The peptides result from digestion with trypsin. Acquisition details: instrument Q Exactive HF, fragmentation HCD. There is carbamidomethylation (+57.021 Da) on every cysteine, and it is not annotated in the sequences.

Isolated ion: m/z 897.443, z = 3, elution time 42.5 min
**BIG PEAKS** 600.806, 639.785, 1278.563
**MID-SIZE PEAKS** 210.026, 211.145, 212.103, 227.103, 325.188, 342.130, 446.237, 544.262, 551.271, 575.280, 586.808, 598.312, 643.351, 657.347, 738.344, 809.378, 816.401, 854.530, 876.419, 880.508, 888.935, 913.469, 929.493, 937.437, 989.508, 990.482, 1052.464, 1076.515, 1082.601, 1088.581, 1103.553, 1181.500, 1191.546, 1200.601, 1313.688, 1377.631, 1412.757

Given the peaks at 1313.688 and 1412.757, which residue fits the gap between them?
The two peaks differ by 99.069; this matches valine (V), residue mass 99.068.

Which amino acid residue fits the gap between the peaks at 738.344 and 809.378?
Measured gap 71.034 versus residue mass 71.037: a match to alanine (A).

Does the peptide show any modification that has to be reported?
Yes. On the peptide: deamidation on N10.

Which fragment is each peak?
| m/z | ion |
|---|---|
| 1278.563 | y11 |
| 600.806 | b12++ |
| 639.785 | y11++ |
| 937.437 | y8 |
| 1052.464 | y9 |
| 657.347 | b13++ |
| 212.103 | int(PN) |
| 551.271 | b11++ |
| 738.344 | y6 |
| 1377.631 | y12 |
| 1412.757 | b14 |
| 1200.601 | b12 |
| 809.378 | y7 |
| 816.401 | b8 |
| 1313.688 | b13 |
| 325.188 | b3 |
| 227.103 | int(PE) |
| 342.130 | int(PED) |
| 211.145 | b2 |
| 1181.500 | y10 |
| 575.280 | y5 |
| 446.237 | y4 |
| 929.493 | b9 |

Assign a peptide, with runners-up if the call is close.
1. LPNPGEAHIN(deam)GVIVPEDQAYEEAAR - fairly confident

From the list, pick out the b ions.
b2, b3, b8, b9, b11, b12, b13 and b14.

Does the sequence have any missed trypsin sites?
The peptide contains none.

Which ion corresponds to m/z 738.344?
The identity of the m/z 738.344 peak is y6: the last 6 residues (YEEAAR), charge 1+.